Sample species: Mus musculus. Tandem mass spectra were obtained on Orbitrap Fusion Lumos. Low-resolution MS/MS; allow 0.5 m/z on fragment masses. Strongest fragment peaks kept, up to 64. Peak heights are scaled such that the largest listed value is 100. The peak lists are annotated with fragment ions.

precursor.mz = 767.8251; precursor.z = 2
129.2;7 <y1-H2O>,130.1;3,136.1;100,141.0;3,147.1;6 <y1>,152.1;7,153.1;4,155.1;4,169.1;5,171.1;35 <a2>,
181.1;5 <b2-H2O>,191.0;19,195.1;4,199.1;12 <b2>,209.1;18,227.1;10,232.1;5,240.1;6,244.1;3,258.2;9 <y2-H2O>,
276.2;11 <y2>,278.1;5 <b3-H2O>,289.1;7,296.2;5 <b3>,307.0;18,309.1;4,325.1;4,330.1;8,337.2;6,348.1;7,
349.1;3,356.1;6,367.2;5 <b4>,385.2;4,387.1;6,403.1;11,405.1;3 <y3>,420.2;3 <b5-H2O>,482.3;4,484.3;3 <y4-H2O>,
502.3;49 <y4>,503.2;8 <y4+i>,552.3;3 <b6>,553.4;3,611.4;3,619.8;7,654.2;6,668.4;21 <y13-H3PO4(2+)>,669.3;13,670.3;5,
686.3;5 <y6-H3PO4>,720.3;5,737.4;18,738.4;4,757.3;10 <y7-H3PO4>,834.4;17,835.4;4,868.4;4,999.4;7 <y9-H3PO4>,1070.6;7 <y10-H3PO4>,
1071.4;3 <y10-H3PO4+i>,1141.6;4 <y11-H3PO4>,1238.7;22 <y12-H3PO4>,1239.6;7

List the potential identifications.
- TPPAANQAS[Phospho]DPEEK, 99%

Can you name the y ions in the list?
y1, y2, y3 and y4.

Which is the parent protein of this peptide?
Purkinje cell protein 4-like protein 1 (Pcp4l1, Q6W8Q3), residues 8 to 21.

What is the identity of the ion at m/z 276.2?
The annotation at m/z 276.2 is y2, which stands for the last 2 residues (EK), charge 1+.

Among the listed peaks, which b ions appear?
b2, b3, b4 and b6.